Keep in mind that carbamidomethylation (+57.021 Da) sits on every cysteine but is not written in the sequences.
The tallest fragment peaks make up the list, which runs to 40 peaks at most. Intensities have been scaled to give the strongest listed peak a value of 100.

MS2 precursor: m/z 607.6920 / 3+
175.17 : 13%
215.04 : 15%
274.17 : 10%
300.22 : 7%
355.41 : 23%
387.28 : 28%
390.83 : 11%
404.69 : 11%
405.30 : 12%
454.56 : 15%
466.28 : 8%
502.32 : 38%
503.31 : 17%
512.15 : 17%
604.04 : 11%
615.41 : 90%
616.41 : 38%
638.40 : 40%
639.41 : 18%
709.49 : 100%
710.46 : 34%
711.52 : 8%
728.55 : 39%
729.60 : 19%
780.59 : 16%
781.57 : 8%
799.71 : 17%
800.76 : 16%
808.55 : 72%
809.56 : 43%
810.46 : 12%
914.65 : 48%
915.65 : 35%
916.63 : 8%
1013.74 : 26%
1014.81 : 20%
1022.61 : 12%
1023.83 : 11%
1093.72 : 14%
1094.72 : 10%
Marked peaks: 175.17: y1 +R | 274.17: y2 +V | 387.28: y3 +L | 502.32: y4 +D | 615.41: y5 +L | 728.55: y6 +I | 799.71: y7 +A | 914.65: y8 +D | 1013.74: y9 +V | 466.28: b4 | 638.40: b6 +GD | 709.49: b7 +A | 355.41: b7++ | 808.55: b8 +V | 404.69: b8++ | 454.56: b9++ +V | 1022.61: b10 +D | 512.15: b10++ | 1093.72: b11 +A | 604.04: b12++ +I | 503.31: y4 M+1 | 616.41: y5 M+1 | 639.41: b6 M+1 | 710.46: b7 M+1 | 729.60: y6 M+1 | 809.56: b8 M+1 | 915.65: y8 M+1 | 1014.81: y9 M+1 | 1094.72: b11 M+1
Proposed peptides:
- RLPVGDAVVDAILDLVR, 99%
Chemical formula: C81H141N23O24
Monoisotopic mass: 1820.0520 Da
Error: +1.2 ppm
Share of listed intensity explained: 88%
Protein match: MoxR family ATPase (KEC54_08470, A0AAX3WJH0)
Position in protein: 236-252
Taxon: Methylorubrum extorquens
Precursor neutral mass: 1820.054 Da
Order not fixed by the main ion series: R1-V4, G5-D6

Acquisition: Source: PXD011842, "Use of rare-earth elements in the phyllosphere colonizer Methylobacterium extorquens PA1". Species: Methylorubrum extorquens PA1. Sample details: strain: PA1; material: bacterial cells. The digestion used trypsin. Spectra from Orbitrap Fusion, fragmentation method HCD. Expect fragment mass errors of up to 0.5 m/z.